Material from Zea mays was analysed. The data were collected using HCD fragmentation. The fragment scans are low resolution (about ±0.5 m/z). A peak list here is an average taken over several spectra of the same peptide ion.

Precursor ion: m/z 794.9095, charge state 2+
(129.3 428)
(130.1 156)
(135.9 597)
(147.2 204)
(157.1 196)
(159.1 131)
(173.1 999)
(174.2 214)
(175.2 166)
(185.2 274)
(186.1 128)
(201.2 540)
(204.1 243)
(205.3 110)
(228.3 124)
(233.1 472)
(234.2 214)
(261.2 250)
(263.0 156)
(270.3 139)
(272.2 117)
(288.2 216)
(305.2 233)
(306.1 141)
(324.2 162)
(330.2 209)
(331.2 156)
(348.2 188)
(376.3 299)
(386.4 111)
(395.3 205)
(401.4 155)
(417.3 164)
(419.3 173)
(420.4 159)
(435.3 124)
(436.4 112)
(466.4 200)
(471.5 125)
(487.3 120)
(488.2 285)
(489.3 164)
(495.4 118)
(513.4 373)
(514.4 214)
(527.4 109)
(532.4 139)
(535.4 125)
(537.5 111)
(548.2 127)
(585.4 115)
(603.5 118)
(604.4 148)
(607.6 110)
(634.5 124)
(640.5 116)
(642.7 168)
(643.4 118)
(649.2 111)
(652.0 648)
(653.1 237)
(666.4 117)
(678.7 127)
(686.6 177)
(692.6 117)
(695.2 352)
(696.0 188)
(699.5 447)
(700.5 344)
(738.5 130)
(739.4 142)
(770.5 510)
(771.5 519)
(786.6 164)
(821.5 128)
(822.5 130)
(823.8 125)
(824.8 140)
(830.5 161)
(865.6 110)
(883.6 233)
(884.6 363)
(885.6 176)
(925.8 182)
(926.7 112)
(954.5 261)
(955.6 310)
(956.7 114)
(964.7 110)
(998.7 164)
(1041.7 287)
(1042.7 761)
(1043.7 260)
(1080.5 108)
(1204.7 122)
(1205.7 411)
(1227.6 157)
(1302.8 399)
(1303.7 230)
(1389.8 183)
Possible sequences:
* SISPYSALAWHATGK - very strong, 99%
Mods: none
Molecular formula: C73H109N19O21
Matched intensity: 31%
Residues whose order the peaks leave open: S1-I2
Identified fragments: y1-H2O = 129.3, immonium Y = 135.9, y1 = 147.2, immonium W = 159.1, a2 = 173.1, b2 = 201.2, y2 = 204.1, b3-H2O = 270.3, b3 = 288.2, y3 = 305.2, y4 = 376.3, y5-H2O = 495.4, y5 = 513.4, b5 = 548.2, y13++ = 695.2, y6 = 699.5, y7 = 770.5, y8 = 883.6, y9 = 954.5, y10 = 1041.7, y11 = 1204.7